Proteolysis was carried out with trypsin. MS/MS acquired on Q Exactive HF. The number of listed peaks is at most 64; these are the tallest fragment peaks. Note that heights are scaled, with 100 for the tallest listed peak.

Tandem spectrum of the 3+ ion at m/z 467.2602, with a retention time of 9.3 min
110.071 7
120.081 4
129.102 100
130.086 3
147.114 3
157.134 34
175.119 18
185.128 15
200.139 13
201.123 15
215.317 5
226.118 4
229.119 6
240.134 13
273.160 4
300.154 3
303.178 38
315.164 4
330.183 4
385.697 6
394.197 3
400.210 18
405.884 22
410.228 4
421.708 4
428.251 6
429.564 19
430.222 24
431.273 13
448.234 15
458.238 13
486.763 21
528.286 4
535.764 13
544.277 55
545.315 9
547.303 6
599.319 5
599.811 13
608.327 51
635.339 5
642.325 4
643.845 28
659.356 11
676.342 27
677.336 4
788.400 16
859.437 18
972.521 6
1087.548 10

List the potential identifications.
LAKDLAENNKGAR (confident, 99%)

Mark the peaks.
ion	m/z
a(2)	157.134
y(1)	175.119
b(2)	185.128
internal AK	200.139
internal DL-CO	201.123
internal DL	229.119
y(5) 2+	273.160
internal DLA	300.154
y(3)	303.178
internal AKD	315.164
y(6) 2+	330.183
y(7)-H2O 2+	385.697
y(11) 3+	405.884
y(8)-NH3 2+	421.708
b(4)	428.251
y(12) 3+	429.564
y(8) 2+	430.222
y(4)	431.273
y(9) 2+	486.763
y(5)-NH3	528.286
y(10)-NH3 2+	535.764
y(10) 2+	544.277
y(5)	545.315
y(11)-H2O 2+	599.319
y(11)-NH3 2+	599.811
y(11) 2+	608.327
y(6)-NH3	642.325
y(12) 2+	643.845
y(6)	659.356
y(7)	788.400
y(8)	859.437
y(9)	972.521
y(10)	1087.548